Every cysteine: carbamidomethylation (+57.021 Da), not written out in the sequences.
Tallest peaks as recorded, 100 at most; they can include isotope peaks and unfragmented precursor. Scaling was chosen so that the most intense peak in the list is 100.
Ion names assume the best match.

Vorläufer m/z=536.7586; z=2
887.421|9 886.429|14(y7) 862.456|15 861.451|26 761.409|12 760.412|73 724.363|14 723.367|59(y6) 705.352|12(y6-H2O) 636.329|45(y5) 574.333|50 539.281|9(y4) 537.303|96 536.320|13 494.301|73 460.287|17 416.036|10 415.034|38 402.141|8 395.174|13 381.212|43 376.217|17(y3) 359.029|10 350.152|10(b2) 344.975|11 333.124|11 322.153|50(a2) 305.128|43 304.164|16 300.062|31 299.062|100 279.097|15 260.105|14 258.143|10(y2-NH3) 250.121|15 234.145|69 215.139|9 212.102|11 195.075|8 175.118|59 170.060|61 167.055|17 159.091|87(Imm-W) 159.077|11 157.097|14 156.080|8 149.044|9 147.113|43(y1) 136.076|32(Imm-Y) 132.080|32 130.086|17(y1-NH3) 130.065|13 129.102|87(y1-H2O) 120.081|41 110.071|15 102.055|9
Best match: WYSPYTQK (0.99)
Modified residues: none; Elemental formula: C52H69N11O14; Precursor mass error: +0.1 ppm; Explained intensity: 30%; Bonds covered: 6 of 7; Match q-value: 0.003

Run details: The peptides come from proteins digested with trypsin. Run on Q Exactive.